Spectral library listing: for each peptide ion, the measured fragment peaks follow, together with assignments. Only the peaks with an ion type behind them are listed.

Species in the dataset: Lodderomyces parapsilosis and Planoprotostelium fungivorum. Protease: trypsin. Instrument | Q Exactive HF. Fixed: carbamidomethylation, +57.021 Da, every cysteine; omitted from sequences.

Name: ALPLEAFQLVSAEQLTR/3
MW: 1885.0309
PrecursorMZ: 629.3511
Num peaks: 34
120.08 37 immonium F
131.08 11 int SA-28
157.13 48 a2
158.09 6 y1-17
159.08 8 int SA
173.09 4 int EA-28
175.12 26 y1
183.15 30 int LP-28
185.13 12 b2
201.09 10 int EA
211.14 25 int LP
240.10 7 int EQ-18
258.11 6 int EQ
259.14 8 y2-17
276.13 10 int FQ
276.17 15 y2
282.18 4 b3
288.12 5 int SAE
314.17 6 int LEA
340.19 39 int PLE
347.17 8 int AFQ
389.25 10 y3
411.22 43 int PLEA
416.18 5 int SAEQ
500.28 4 y4-17
517.31 26 y4
558.29 20 int PLEAF
646.35 23 y5
686.35 30 int PLEAFQ
717.39 27 y6
786.41 7 y7-18
804.42 100 y7
903.49 27 y8
1016.57 17 y9
P(correct): 0.99

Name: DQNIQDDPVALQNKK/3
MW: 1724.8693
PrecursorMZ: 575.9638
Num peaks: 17
129.10 71 y1-18
130.09 38 y1-17
147.11 51 y1
226.08 40 b2-18
227.06 42 b2-17
244.09 100 b2
268.17 15 int PVA
275.21 14 y2
341.11 40 b3-17
358.14 34 b3
389.25 27 y3
500.28 23 y4-17
517.31 19 y4
630.39 34 y5
701.43 100 y6
800.49 16 y7
897.55 63 y8
P(correct): 0.99

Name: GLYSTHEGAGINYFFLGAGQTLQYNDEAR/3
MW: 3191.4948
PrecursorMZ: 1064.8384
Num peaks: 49
120.08 93 immonium F
129.07 9 int GA
136.08 100 immonium Y
143.12 14 a2
158.09 8 y1-17
171.11 15 b2
175.12 27 y1
186.09 13 int GQ
233.16 11 int FL-28
242.15 10 int LQ
246.16 37 y2
250.12 14 int NY-28
261.16 9 int FL
267.15 12 int FF-28
269.12 7 int GQT-18
278.11 13 int NY
283.14 9 int YF-28
285.16 7 int GIN
287.13 10 int GQT
295.14 12 int FF
311.14 9 int YF
318.18 11 int FLG
334.18 7 b3
357.19 7 y3-18
375.20 49 y3
425.18 14 int NYF
490.23 14 y4
587.25 10 y5-17
604.27 34 y5
659.32 7 b6
682.32 12 b13^2
767.33 62 y6
788.36 19 b7
877.38 8 y7-18
878.36 19 y7-17
895.39 46 y7
916.42 21 b9
973.44 21 b10
1008.47 36 y8
1058.52 7 a11
1086.52 22 b11
1109.52 39 y9
1200.57 33 b12
1294.60 44 y11
1365.64 19 y12
1405.63 10 y13-17
1422.66 49 y13
1510.69 14 b14
1535.76 14 y14
P(correct): 0.99

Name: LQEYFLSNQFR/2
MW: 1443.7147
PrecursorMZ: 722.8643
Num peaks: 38
120.08 95 immonium F
136.08 36 immonium Y
158.09 12 y1-17
175.12 40 y1
201.12 6 int LS
214.16 8 a2
225.12 43 b2-17
230.11 12 int QE-28
240.10 13 int QE-18
242.15 100 b2
243.11 7 int NQ
258.11 23 int QE
265.12 13 int EY-28
283.14 9 int YF-28
293.11 17 int EY
305.16 13 y2-17
311.14 9 int YF
322.19 10 y2
330.14 12 int SNQ
354.17 8 b3-17
371.19 34 b3
403.16 8 int QEY-18
421.17 11 int QEY
422.17 13 int EYF-18
433.22 8 y3-17
440.18 10 int EYF
450.24 11 y3
564.29 14 y4
634.29 6 y5-17
651.32 68 y5
747.37 11 y6-17
764.41 63 y6
911.48 60 y7
1074.54 45 y8
1185.56 9 y9-18
1203.58 64 y9
1314.61 9 y10-17
1315.62 11 y10-17+i
P(correct): 0.99

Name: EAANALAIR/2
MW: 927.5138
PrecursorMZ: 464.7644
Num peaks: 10
158.09 39 y1-17
173.09 31 a2
175.12 65 y1
201.09 31 b2
359.24 100 y3
472.32 63 y4
543.36 33 y5
640.38 22 y6-17
657.41 39 y6
728.44 33 y7
P(correct): 0.99